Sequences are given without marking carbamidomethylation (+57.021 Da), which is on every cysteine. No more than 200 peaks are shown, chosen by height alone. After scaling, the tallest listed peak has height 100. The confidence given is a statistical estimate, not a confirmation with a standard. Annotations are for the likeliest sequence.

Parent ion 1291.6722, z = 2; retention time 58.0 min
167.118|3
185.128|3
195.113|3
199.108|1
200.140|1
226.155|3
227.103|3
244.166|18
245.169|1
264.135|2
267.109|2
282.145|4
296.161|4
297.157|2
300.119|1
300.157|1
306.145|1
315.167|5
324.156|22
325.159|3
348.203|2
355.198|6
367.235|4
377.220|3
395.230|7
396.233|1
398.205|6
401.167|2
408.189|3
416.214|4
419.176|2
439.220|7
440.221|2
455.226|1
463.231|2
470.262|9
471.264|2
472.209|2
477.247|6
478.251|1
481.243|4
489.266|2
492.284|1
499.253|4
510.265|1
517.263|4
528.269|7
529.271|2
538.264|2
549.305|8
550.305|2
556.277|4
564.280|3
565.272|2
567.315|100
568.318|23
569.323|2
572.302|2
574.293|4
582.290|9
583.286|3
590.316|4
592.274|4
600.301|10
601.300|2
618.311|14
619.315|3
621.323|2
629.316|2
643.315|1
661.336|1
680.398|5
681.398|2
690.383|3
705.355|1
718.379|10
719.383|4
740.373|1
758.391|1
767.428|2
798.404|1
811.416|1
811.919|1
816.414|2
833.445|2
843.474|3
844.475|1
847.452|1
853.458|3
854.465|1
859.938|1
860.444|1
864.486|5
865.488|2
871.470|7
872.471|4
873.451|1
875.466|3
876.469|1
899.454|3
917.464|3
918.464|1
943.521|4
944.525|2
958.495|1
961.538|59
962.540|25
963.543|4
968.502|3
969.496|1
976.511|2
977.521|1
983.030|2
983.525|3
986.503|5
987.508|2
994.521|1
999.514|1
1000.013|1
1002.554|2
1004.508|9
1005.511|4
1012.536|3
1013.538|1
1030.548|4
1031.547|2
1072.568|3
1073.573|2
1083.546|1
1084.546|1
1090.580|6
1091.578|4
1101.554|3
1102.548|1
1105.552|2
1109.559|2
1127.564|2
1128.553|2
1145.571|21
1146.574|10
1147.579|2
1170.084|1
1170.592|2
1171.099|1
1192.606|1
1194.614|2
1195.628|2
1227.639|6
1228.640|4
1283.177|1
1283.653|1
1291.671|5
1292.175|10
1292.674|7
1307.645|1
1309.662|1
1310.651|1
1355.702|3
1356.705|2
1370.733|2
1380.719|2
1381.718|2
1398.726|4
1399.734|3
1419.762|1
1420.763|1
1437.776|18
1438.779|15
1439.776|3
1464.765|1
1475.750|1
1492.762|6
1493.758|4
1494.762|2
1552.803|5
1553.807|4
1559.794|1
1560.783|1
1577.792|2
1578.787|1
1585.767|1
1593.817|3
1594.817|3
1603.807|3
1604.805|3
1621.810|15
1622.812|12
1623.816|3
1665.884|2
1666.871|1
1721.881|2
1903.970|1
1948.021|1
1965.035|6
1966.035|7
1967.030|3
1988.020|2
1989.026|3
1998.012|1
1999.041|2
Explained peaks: y2 = 244.166; y4 = 470.262; y5 = 567.315; y6 = 680.398; y7 = 767.428; y8 = 864.486; y9 = 961.538; y10 = 1090.580; y11 = 1227.639; y13 = 1437.776; y14 = 1552.803; y15 = 1665.884; y15²⁺ = 833.445; y18 = 1965.035; y18²⁺ = 983.030; b2 = 200.140; b3 = 315.167; b4 = 416.214; b5 = 517.263; b6 = 618.311; b8 = 816.414; b9 = 917.464; b10 = 1030.548; b11 = 1145.571; b13 = 1355.702; b14 = 1492.762; b15 = 1621.810; b15²⁺ = 811.416; b16²⁺ = 859.938; b22²⁺ = 1170.084; y2-H2O = 226.155; y3-H2O = 355.198; y5-H2O = 549.305; y8-NH3 = 847.452; y9-H2O = 943.521; y10-H2O = 1072.568; y13-H2O = 1419.762; y16-NH3²⁺ = 875.466; y18-NH3 = 1948.021; b3-H2O = 297.157; b4-H2O = 398.205; b5-H2O = 499.253; b6-H2O = 600.301; b8-H2O = 798.404; b9-H2O = 899.454; b10-H2O = 1012.536; b11-H2O = 1127.564; b11-NH3 = 1128.553; b14-NH3 = 1475.750; b15-H2O = 1603.807; b19-H2O = 1998.012; b19-H2O²⁺ = 999.514; a5 = 489.266; a6 = 590.316; a10 = 1002.554; a14 = 1464.765; a15 = 1593.817; precursor²⁺ = 1291.671; PP-CO internal = 167.118; PP internal = 195.113; TP internal = 199.108; EP internal = 227.103; PPS-H2O internal = 264.135; HE internal = 267.109; PPS internal = 282.145; TTP internal = 300.157; EPP-H2O internal = 306.145; EPP internal = 324.156; PIH internal = 348.203; PPSL internal = 395.230; DTTT internal = 419.176; DPIH internal = 463.231; PIHE internal = 477.247; PPSLP internal = 492.284; PTTID internal = 528.269; PSLPPE internal = 621.323; y2 13C = 245.169; EPP internal 13C = 325.159; PPSL internal 13C = 396.233; y4 13C = 471.264; PIHE internal 13C = 478.251; PTTID internal 13C = 529.271; y5-H2O 13C = 550.305; y5 13C = 568.318; y5 13C2 = 569.323; b6-H2O 13C = 601.300; b6 13C = 619.315; y6 13C = 681.398; b15²⁺ 13C = 811.919; b16²⁺ 13C = 860.444; y8 13C = 865.488; b9 13C = 918.464; y9-H2O 13C = 944.525; y9 13C = 962.540; y9 13C2 = 963.543; y18²⁺ 13C = 983.525; b19-H2O²⁺ 13C = 1000.013; b10-H2O 13C = 1013.538; b10 13C = 1031.547; y10-H2O 13C = 1073.573; y10 13C = 1091.578; b11 13C = 1146.574; b11 13C2 = 1147.579; b22²⁺ 13C = 1170.592; b22²⁺ 13C2 = 1171.099; y11 13C = 1228.640; precursor²⁺ 13C = 1292.175; precursor²⁺ 13C2 = 1292.674; b13 13C = 1356.705; y13-H2O 13C = 1420.763; y13 13C = 1438.779; y13 13C2 = 1439.776; b14 13C = 1493.758; b14 13C2 = 1494.762; y14 13C = 1553.807; a15 13C = 1594.817; b15-H2O 13C = 1604.805; b15 13C = 1622.812; b15 13C2 = 1623.816; y18 13C = 1966.035; y18 13C2 = 1967.030
Peptide: KADTTTPTTIDPIHEPPSLPPEPK [99%]
Elemental formula: C115H184N28O39; Precursor mass error: +0.9 ppm; Bonds covered: 18 of 23; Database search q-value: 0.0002; Protein: Bromodomain-containing protein 4 (BRD4, O60885); Protein positions: 291-314; Neutral mass: 2581.330 Da; Stretches of unproven order: K1-A2, P7-T8, P12-I13, P21-E22, P23-K24

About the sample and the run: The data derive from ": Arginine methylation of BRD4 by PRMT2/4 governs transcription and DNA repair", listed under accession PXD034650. This one is from Homo sapiens. Recorded for this sample: strain: HEK293T; material: Myc-BRD4 immunoprecipitate gel band; genotype: overexpression of Myc-BRD4. Digestion enzyme: trypsin. The measurements used Orbitrap Fusion Lumos as the mass spectrometer and HCD for fragmentation.